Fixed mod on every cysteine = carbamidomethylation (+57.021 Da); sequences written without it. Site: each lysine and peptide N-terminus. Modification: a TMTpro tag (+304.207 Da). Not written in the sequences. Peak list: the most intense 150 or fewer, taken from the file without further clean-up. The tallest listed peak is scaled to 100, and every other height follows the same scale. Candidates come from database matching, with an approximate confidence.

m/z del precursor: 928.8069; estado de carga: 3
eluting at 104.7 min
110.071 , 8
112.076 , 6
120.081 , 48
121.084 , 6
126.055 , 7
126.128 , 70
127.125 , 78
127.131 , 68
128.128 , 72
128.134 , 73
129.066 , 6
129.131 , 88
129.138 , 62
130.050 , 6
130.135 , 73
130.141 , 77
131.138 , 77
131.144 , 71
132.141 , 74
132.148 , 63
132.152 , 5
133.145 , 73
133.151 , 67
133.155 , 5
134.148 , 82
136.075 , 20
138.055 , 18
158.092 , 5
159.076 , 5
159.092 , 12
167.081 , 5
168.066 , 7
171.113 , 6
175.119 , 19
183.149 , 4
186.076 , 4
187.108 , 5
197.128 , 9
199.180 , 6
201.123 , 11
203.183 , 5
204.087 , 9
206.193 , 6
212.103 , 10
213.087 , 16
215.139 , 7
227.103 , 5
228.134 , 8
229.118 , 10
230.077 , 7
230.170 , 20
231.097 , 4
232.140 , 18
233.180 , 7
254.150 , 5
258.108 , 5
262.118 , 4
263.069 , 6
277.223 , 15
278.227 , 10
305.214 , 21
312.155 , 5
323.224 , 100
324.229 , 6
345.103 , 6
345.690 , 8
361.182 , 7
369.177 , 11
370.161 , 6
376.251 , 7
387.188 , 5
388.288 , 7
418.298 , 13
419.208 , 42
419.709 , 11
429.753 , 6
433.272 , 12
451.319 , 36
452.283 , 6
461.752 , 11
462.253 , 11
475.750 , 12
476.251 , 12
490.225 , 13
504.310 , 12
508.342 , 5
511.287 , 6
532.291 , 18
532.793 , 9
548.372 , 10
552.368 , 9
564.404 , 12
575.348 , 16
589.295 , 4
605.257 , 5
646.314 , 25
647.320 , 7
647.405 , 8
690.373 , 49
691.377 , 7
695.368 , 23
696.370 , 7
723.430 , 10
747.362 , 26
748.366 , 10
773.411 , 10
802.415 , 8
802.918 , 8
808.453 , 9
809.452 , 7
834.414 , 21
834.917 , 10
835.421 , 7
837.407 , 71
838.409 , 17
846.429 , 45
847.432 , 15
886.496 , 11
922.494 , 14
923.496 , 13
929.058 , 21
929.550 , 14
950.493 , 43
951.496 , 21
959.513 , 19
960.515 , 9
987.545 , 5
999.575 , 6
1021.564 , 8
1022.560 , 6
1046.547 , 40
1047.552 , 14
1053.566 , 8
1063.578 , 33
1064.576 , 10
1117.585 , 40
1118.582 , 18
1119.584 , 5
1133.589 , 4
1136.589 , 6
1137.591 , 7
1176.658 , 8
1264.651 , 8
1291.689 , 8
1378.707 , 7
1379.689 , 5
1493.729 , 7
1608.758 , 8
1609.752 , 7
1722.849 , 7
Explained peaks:
  129.131 reporter ion
  134.148 reporter ion
  127.125 reporter ion
  131.138 reporter ion
  130.141 reporter ion
  132.141 reporter ion
  133.145 reporter ion
  128.134 reporter ion
  130.135 reporter ion
  128.128 reporter ion
  131.144 reporter ion
  837.407 b5+
  126.128 reporter ion
  127.131 reporter ion
  133.151 reporter ion
  132.148 reporter ion
  129.138 reporter ion
  690.373 b4+
  120.081 immonium F
  846.429 y8+
  950.493 b6+
  1046.547 y10+
  1117.585 y11+
  1063.578 b7+
  747.362 y7+
  646.314 y6+
  951.496 b6+ isotope
  305.214 tag ion
  175.119 y1+
  959.513 y9+
  1118.582 y11+ isotope
  232.140 y2+
  838.409 b5+ isotope
  575.348 b3+
  847.432 y8+ isotope
  1047.552 y10+ isotope
  922.494 a6+
  923.496 a6+ isotope
  490.225 y4+
  504.310 b2+
  433.272 b1+
  201.123 internal SI
  886.496 b6-CH4SO+
  1064.576 b7+ isotope
  748.366 y7+ isotope
  773.411 b5-CH4SO+
  229.118 internal LD
  960.515 y9+ isotope
  1264.651 y12+
  1176.658 b8+
  1608.758 y15+
  1291.689 b9+
  691.377 b4+ isotope
  361.182 y3+
  230.077 internal DN
  1609.752 y15+ isotope
  647.320 y6+ isotope
  1378.707 y13+
  1493.729 y14+
  345.103 internal DDN
  263.069 internal DM[Oxidation]
  121.084 immonium F isotope
  999.575 b7-CH4SO+
  132.152 reporter ion
  159.076 internal AS
  387.188 internal TGVE
  258.108 internal AAD
  133.155 reporter ion
  1119.584 y11+ 2nd isotope
  158.092 y1-NH3+
  589.295 y5+
  262.118 internal NF
Leading candidate: QAADM[Oxidation]ILLDDNFASIVTGVEEGR
Estimated probability: 99%
Mods: oxidation on M5
Elemental formula: C113[13C]7H195N29[15N]2O42S
Calculated mass: 2783.3972 Da
Share of listed intensity explained: 71%
Observed mass: 2783.399 Da

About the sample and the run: The material is from Homo sapiens. Cleavage enzyme: trypsin. MS instrument: Orbitrap Exploris 480 | fragmentation: HCD.